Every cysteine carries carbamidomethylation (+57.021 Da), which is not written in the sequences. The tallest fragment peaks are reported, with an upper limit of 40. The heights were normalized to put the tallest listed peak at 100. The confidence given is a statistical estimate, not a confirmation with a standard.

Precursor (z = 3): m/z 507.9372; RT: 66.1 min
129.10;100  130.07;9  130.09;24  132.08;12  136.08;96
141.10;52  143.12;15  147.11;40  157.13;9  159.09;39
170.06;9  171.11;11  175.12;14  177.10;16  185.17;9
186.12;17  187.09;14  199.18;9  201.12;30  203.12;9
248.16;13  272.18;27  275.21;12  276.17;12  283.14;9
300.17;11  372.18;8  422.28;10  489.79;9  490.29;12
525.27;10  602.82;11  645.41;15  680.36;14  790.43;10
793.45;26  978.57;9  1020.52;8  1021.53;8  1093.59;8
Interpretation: LWEDGKLEEFKK
P(correct): 95%
Competing matches: none close
Modified residues: none | Error: +1.5 ppm | Bond coverage: 8 of 11 | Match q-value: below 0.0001 | Organism: Fusobacterium nucleatum | Order not fixed by the main ion series: L1-W2, G5-K6
Annotation:
129.10;100 [y1-H2O]  130.07;9 [n/a]  130.09;24 [y1-NH3]  132.08;12 [n/a]  136.08;96 [n/a]
141.10;52 [n/a]  143.12;15 [n/a]  147.11;40 [y1]  157.13;9 [n/a]  159.09;39 [immonium W]
170.06;9 [n/a]  171.11;11 [n/a]  175.12;14 [n/a]  177.10;16 [n/a]  185.17;9 [n/a]
186.12;17 [n/a]  187.09;14 [n/a]  199.18;9 [n/a]  201.12;30 [n/a]  203.12;9 [n/a]
248.16;13 [n/a]  272.18;27 [a2]  275.21;12 [y2]  276.17;12 [n/a]  283.14;9 [n/a]
300.17;11 [b2]  372.18;8 [internal LEE]  422.28;10 [y3]  489.79;9 [y8²⁺]  490.29;12 [n/a]
525.27;10 [n/a]  602.82;11 [y10-H2O²⁺]  645.41;15 [n/a]  680.36;14 [y5]  790.43;10 [n/a]
793.45;26 [y6]  978.57;9 [y8]  1020.52;8 [n/a]  1021.53;8 [n/a]  1093.59;8 [y9]

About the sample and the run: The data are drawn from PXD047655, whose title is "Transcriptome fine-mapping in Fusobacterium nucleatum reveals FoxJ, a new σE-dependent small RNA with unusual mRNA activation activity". The sample comes from Fusobacterium nucleatum subsp. nucleatum ATCC 23726. Conditions of this sample: strain: ATCC 23726; material: cells; genome: NZ_CP028109.1. Protease used: trypsin. Measured on Orbitrap Fusion (HCD).